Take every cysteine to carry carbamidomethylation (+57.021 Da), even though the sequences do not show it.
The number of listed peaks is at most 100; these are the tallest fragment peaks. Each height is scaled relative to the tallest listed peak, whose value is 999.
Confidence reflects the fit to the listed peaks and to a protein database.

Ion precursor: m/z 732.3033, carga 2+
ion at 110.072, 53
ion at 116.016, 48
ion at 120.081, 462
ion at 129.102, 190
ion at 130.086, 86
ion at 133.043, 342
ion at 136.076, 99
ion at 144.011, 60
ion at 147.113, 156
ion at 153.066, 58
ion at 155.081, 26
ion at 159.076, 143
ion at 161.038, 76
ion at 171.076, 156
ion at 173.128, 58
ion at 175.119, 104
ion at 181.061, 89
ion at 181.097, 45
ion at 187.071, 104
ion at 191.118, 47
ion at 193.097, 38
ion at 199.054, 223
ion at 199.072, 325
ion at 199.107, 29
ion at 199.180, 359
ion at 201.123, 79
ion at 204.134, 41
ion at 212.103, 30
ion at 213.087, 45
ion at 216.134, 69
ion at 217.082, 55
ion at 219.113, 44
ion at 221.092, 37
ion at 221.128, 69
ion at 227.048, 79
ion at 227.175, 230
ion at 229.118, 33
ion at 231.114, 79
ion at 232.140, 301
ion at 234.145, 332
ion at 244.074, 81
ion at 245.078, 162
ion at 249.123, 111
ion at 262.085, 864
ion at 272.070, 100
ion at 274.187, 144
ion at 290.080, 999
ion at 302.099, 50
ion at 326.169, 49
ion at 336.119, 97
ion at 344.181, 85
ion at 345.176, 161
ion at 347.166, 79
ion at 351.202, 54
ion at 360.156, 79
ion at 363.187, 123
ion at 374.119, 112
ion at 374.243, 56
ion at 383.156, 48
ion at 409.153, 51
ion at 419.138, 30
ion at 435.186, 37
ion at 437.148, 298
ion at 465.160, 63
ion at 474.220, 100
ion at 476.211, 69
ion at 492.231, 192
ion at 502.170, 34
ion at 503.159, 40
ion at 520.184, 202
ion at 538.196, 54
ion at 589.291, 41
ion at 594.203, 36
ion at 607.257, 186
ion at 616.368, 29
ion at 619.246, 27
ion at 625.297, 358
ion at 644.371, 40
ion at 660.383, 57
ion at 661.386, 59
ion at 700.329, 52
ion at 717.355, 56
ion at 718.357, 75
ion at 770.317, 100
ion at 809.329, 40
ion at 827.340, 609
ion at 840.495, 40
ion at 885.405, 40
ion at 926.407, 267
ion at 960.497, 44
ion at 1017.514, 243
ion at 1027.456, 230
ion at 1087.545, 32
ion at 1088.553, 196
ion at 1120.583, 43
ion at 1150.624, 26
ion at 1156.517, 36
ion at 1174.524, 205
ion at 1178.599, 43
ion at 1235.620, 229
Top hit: CEFTVGYDEESK
Confidence: near certain
Calculated mass: 1462.5922 Da; Mass error: -0.1 ppm; Explained intensity: 61%; Backbone bonds with an ion: 10 of 11
What each peak is: F immonium 120.08 | y1-H2O 129.10 | y1-NH3 130.09 | a1 133.04 | Y immonium 136.08 | y1 147.11 | internal TV-CO 173.13 | internal GY-CO 193.10 | internal ES-H2O 199.07 | internal TV 201.12 | y2-H2O 216.13 | internal ES 217.08 | internal GY 221.09 | internal FT-CO 221.13 | internal FT-H2O 231.11 | y2 234.15 | internal DE 245.08 | internal FT 249.12 | a2 262.09 | b2-H2O 272.07 | b2 290.08 | internal GYD 336.12 | y3-H2O 345.18 | y3 363.19 | internal DEE 374.12 | a3 409.15 | b3-H2O 419.14 | internal VGYD 435.19 | b3 437.15 | internal GYDE 465.16 | y4-H2O 474.22 | y4 492.23 | b4-H2O 520.18 | b4 538.20 | y5 607.26 | y6 770.32 | y7-H2O 809.33 | y7 827.34 | y8 926.41 | y9 1027.46 | y10-H2O 1156.52 | y10 1174.52

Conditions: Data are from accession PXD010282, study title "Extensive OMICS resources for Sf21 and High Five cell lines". Species listed for the study: Spodoptera frugiperda and Trichoplusia ni. Sample conditions: strain: Sf21; material: cells; extract: tryptic peptides, high pH reversed-phase prefractionated; method: MaxQuant Andromeda peak list, HCD FTMS. Digestion was done with trypsin. These are deconvoluted peaks, so an ion of higher charge, the precursor included, can appear at its 1+ m/z.